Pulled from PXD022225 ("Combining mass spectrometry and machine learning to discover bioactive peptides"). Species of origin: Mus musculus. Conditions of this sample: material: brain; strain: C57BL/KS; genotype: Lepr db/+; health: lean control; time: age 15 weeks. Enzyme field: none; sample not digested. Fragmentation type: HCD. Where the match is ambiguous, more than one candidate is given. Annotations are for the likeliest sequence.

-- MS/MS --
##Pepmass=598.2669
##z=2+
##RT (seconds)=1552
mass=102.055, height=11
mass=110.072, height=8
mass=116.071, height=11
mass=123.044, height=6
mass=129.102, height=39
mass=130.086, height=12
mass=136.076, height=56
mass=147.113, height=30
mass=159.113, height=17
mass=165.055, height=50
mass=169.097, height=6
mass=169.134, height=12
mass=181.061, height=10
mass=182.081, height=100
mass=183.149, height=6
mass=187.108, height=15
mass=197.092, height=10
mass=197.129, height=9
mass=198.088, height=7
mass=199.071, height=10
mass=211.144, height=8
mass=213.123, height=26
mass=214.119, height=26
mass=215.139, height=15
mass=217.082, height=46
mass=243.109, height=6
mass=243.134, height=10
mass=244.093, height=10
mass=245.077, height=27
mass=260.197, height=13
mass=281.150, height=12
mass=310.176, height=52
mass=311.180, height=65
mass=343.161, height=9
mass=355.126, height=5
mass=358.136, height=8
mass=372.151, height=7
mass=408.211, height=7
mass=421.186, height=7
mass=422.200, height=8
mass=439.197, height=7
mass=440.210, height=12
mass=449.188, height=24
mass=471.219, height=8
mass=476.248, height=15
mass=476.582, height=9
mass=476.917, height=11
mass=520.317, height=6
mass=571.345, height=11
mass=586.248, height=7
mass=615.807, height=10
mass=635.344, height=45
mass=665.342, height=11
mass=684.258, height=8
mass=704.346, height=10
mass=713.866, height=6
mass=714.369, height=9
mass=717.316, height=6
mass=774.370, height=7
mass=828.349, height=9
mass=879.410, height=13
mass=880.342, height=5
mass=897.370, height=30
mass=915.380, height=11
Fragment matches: 182.081 y1; 136.076 imm Y; 897.370 b10-H2O; 214.119 b2; 281.150 y2; 915.380 b10; 102.055 imm E; 244.093 internal GAD; 197.092 b2-NH3; 828.349 b9; 343.161 b3; 471.219 b5; 358.136 internal DGGQ; 586.248 b6; 372.151 internal NEGA; 243.109 internal GGQ
Proposed peptide: VNEGADGGQSVY, probability 99%
Modifications: none
Monoisotopic mass: 1194.5153 Da
Precursor error: +3.3 ppm
Source protein: Adenosine 5'-monophosphoramidase HINT1 (Hint1, P70349)
Position in protein: 98-109
Taxon: Mus musculus
Neutral mass: 1194.519 Da
Residues whose order the peaks leave open: V1-N2, G4-A5, G7-Q9